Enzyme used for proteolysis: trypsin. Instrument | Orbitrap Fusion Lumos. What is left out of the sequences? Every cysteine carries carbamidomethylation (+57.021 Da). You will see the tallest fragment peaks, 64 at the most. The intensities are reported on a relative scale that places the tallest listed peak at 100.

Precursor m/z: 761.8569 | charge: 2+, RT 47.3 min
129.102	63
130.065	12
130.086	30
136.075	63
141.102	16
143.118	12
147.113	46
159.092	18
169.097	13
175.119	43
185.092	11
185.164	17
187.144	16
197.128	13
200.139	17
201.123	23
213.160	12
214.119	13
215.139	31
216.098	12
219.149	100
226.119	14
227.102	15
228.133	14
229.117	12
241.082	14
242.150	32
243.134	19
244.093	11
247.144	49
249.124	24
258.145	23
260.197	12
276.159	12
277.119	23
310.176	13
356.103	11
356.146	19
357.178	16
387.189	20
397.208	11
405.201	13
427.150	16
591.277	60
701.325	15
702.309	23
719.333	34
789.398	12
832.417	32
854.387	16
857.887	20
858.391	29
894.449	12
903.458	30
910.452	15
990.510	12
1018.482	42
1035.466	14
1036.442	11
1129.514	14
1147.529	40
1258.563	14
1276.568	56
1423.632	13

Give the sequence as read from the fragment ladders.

Precursor m/z 761.8569 at 2+ works out to 1521.699 Da neutral mass.

y ladder (C-terminus first), start = water + proton (19.018):
y1 147.113: +128.095 = K
y2 276.159: +129.046 = E
y3 405.201: +129.042 = E
y4 591.277: +186.076 = W
y5 719.333: +128.056 = Q
y6 832.417: +113.084 = L/I
y7 903.458: +71.041 = A
y8 1018.482: +115.024 = D
y9 1147.529: +129.047 = E
y10 1276.568: +129.039 = E
y11 1423.632: +147.064 = F
Gap from the last y ion to MH+: 99.07 = V

Match: VFEEDALQWEEK, calculated mass 1521.699 Da. The steps do not tell L from I, so the letters chosen there are not shown by the ladders.

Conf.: confident
Marked peaks:
y1+: 147.113
y2+: 276.159
y3+: 405.201
y4+: 591.277
y5+: 719.333
y6+: 832.417
y7+: 903.458
y8+: 1018.482
y9+: 1147.529
y10+: 1276.568
y11+: 1423.632
b2+: 247.144
y1-H2O+: 129.102
y1-NH3+: 130.086
y2-H2O+: 258.145
y3-H2O+: 387.189
y5-H2O+: 701.325
y5-NH3+: 702.309
y9-H2O+: 1129.514
y10-H2O+: 1258.563
a2+: 219.149
int LQ: 242.150
int FE-CO: 249.124
int FE: 277.119
W immonium: 159.092